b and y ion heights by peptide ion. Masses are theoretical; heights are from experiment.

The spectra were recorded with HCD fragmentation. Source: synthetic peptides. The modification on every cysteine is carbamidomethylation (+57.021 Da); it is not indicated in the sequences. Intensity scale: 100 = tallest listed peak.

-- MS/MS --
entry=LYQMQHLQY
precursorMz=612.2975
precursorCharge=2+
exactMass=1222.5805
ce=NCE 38
# m/z, Intensität, Zuordnung
182.081, 61.4, y1
277.155, 57.8, b2
310.140, 18.2, y2
401.189, 5.1, b6 2+
405.213, 47.7, b3
423.224, 10.1, y3
536.254, 8.2, b4
560.283, 100.0, y4
801.371, 63.0, b6
819.382, 33.8, y6
947.440, 21.8, y7
1110.504, 10.2, y8

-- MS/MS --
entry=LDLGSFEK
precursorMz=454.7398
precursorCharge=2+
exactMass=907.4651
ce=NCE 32
# m/z, Intensität, Zuordnung
147.113, 17.8, y1
229.118, 49.5, b2
276.155, 20.1, y2
423.224, 11.3, y3
510.256, 17.1, y4
567.277, 74.2, y5
633.324, 3.6, b6
680.361, 100.0, y6
795.388, 83.5, y7

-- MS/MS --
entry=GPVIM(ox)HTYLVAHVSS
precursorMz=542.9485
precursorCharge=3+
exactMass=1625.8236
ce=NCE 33
# m/z, Intensität, Zuordnung
106.050, 12.7, y1
155.081, 100.0, b2
193.082, 17.1, y2
254.150, 29.3, b3
292.150, 5.0, y3
300.161, 1.2, y6 2+
326.168, 4.1, b6 2+
356.703, 1.2, y7 2+
367.234, 2.4, b4
376.692, 2.9, b7 2+
429.209, 19.9, y4
458.223, 2.9, b8 2+
500.246, 18.8, y5
514.765, 4.9, b9 2+
557.288, 15.0, y10 2+
564.299, 4.0, b10 2+
599.315, 19.3, y6
599.818, 4.1, b11 2+
630.806, 12.2, y11 2+
651.328, 4.8, b6
668.348, 10.6, b12 2+
687.348, 18.2, y12 2+
712.399, 17.1, y7
736.882, 16.5, y13 2+
752.376, 3.4, b7
875.462, 14.0, y8
915.439, 4.1, b8
976.510, 7.2, y9
1028.523, 4.6, b9
1113.569, 8.9, y10
1127.592, 2.2, b10
1198.629, 7.0, b11